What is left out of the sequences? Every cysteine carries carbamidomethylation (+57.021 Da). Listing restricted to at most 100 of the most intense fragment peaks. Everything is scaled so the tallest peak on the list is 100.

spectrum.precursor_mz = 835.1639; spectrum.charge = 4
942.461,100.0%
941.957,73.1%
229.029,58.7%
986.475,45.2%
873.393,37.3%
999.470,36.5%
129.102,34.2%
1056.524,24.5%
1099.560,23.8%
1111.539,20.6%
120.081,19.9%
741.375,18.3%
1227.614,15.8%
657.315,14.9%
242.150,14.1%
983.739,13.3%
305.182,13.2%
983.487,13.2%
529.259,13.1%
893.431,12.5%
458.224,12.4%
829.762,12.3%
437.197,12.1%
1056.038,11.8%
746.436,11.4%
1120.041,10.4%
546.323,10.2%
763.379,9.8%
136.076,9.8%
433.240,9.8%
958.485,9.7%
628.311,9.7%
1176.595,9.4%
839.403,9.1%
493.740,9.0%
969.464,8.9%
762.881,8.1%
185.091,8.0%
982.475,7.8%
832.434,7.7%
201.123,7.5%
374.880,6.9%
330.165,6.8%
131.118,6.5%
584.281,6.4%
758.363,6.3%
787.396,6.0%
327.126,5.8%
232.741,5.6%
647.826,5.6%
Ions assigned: y3 at 305.182; y4 at 433.240; y5 at 546.323; y7 at 746.436; y14^2 at 762.881; y16^2 at 893.431; y17^2 at 941.957; y17^3 at 628.311; y18^2 at 999.470; y20^2 at 1120.041; y21^2 at 1176.595; b4 at 458.224; b5 at 529.259; b6 at 657.315; b7 at 758.363; b8 at 873.393; b8^2 at 437.197; b9 at 986.475; b9^2 at 493.740; b10 at 1099.560; b11 at 1227.614; y1-H2O at 129.102; y2-NH3 at 201.123; y20-NH3^2 at 1111.539; a9 at 958.485; int. LQ at 242.150; int. DPN at 327.126; int. TDL at 330.165; immonium F at 120.081; y14^2 13C at 763.379; y17^2 13C at 942.461
Proposed peptides:
1. KDDVAQTDLLQIDPNFGSKEDFDSLLQSAK (prob. 99%)
Precursor error: -2.9 ppm
Explained intensity: 72%
Bonds covered: 16 of 29
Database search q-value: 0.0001
Protein match: Amino acid transporter heavy chain SLC3A2 (SLC3A2, P08195)

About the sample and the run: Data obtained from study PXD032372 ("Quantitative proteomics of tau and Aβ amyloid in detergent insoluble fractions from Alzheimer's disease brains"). Taxon: Homo sapiens. Sample details: material: frontal cortex; clinical group: Alzheimer's disease. Proteins were digested with Lys-N. Note that the data were acquired on Orbitrap Eclipse with HCD fragmentation.